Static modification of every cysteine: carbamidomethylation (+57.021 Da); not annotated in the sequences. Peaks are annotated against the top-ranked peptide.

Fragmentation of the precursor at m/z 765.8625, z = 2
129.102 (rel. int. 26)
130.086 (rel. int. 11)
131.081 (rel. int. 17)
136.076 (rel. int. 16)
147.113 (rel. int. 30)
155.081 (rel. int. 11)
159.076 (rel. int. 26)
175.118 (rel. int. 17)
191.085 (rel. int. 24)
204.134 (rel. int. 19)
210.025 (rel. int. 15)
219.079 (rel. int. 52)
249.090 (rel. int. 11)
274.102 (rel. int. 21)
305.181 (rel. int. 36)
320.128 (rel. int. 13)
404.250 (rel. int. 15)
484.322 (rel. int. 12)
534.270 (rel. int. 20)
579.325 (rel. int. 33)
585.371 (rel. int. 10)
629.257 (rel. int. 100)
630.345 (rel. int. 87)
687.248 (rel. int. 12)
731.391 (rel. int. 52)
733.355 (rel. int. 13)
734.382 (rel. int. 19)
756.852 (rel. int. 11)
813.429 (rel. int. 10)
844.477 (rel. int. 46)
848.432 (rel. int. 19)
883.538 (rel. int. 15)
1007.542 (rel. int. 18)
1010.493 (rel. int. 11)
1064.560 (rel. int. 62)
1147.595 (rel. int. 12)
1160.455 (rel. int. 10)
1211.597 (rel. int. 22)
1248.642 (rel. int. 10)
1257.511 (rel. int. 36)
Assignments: y1 +K = 147.113, y2 +G = 204.134, y3 +T = 305.181, y4 +V = 404.250, y6 +PE = 630.345, y7 +T = 731.391, y8 +I = 844.477, y9 +Y = 1007.542, y10 +G = 1064.560, y11 +M(ox) = 1211.597, b2 +M(ox)A = 219.079, b3 +T = 320.128, b6 +M(ox)GY = 687.248, y1-18 = 129.102, y1-17 = 130.086, y11-64 = 1147.595, y12-64 = 1248.642, b2-64 = 155.081, a2 = 191.085, prec-18(2+) = 756.852, int. TG-28 = 131.081, int. TG = 159.076, int. TM(ox) = 249.090, Y immonium = 136.076
Top candidate: M(ox)ATM(ox)GYITPEVTGK (0.99)
Elemental formula: C65H107N15O23S2
Explained intensity: 64%
Backbone bonds with an ion: 11 of 13
Measured neutral mass: 1529.710 Da

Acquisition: Digestion was done with trypsin. The fragmentation method was HCD.